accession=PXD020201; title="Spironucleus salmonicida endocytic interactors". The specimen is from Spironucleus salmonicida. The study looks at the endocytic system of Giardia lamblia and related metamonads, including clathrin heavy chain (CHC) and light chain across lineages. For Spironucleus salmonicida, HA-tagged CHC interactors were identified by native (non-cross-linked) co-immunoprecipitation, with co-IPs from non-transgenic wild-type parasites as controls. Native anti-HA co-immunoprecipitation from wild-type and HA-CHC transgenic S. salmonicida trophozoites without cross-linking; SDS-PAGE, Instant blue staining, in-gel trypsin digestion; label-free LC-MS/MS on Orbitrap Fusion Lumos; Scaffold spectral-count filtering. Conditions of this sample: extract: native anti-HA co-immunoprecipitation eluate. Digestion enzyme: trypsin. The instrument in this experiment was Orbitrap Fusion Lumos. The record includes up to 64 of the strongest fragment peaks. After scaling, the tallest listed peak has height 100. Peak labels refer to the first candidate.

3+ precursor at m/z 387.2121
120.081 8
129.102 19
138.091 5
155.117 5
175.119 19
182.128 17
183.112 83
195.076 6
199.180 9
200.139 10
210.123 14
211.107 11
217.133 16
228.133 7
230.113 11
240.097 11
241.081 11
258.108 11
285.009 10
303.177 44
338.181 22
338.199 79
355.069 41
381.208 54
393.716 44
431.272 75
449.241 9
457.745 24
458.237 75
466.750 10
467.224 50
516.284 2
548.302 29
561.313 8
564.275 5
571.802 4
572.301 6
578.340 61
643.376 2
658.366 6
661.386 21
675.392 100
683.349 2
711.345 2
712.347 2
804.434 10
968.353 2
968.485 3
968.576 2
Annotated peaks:
y1 +R	175.119
y2 +Q	303.177
y3 +K	431.272
y4 +F	578.340
y5 +P	675.392
y5++	338.199
y6 +E	804.434
y7++ +Q	466.750
y8++ +V	516.284
b2 +QV	228.133
y4-NH3	561.313
y5-NH3	658.366
y6-H2O++	393.716
y7-H2O++	457.745
y7-NH3++	458.237
b2-H2O	210.123
b2-NH3	211.107
b3-H2O	338.181
b4-H2O	467.224
b5-H2O	564.275
b6-H2O	711.345
b8-NH3	968.485
a2	200.139
parent-H2O+++	381.208
internal QE-CO	230.113
internal QE-H2O	240.097
internal QE	258.108
Imm-F	120.081
Sequence: QVQEPFKQR (firm, 99%)
Mods: none
Calculated mass: 1158.6146 Da
Mass error: -0.1 ppm
Intensity explained: 72%
Bond coverage: 8 of 8
Source protein: Annexin (SS50377_10477, V6LZS9)
Position in protein: 202-210
Observed mass: 1158.614 Da
Residues whose order the peaks leave open: none